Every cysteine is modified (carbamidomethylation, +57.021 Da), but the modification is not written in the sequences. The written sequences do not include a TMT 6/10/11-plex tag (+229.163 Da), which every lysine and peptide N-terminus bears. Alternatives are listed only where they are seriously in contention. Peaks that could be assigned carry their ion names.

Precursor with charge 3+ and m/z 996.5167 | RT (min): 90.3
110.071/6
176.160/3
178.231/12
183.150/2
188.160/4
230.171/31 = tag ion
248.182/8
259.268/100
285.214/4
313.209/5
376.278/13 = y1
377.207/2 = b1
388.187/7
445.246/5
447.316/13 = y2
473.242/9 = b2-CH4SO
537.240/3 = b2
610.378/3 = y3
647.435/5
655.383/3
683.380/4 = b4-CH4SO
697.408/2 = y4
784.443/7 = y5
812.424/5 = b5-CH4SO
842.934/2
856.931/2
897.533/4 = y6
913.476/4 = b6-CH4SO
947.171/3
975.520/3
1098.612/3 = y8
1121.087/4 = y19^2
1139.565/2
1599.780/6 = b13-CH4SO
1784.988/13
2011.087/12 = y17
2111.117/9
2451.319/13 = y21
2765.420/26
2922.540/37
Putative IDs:
- M(ox)CPIETPEGPNIGLINSLSSYAK with a sodium ion in place of a proton (+21.982 Da); the site is not settled (probable)

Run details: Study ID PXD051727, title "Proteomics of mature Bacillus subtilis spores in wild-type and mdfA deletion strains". The sample derives from Bacillus subtilis PY79. The sample: strain: PY79; material: mature spores; extract: high pH reversed-phase peptide fraction; fraction: 5. Enzymatic digestion was performed using trypsin. MS used: Orbitrap Fusion.